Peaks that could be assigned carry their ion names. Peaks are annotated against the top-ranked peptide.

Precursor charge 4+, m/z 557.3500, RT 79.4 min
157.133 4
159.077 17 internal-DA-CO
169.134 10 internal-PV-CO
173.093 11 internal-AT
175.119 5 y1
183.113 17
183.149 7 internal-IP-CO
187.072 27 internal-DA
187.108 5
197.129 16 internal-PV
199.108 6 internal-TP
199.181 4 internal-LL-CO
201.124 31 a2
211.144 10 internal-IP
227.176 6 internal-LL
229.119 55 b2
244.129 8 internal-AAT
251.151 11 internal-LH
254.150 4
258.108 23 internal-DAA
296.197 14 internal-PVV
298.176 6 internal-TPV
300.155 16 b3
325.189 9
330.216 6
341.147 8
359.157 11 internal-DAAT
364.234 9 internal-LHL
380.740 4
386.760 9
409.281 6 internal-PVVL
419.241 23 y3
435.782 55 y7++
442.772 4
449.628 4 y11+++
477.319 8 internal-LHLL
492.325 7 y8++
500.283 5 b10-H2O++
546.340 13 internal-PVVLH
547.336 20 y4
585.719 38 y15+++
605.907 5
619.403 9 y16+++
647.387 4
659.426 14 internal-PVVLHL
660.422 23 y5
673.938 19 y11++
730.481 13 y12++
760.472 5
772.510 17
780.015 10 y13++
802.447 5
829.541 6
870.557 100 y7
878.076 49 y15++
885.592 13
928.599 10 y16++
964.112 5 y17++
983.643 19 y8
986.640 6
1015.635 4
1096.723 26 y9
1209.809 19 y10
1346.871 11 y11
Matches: {"IDAATPVVLHLLIPLIKPFR": "99%"}
PTMs: none; Formula: C108H180N26O24; Calculated monoisotopic mass: 2225.3664 Da; Precursor error: +2.0 ppm; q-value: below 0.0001; Protein: LysR family transcriptional regulator (GPY51_00770, A0A6L9JM40); Protein's organism: Photorhabdus laumondii; Neutral mass: 2225.371 Da; Residues the ladder does not order: I1-D2, P6-V7, P14-L15, P18-F19

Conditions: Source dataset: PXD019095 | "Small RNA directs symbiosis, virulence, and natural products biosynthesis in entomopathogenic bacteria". The sample is from Photorhabdus laumondii. Digestion enzyme: trypsin. Data were collected on Q Exactive.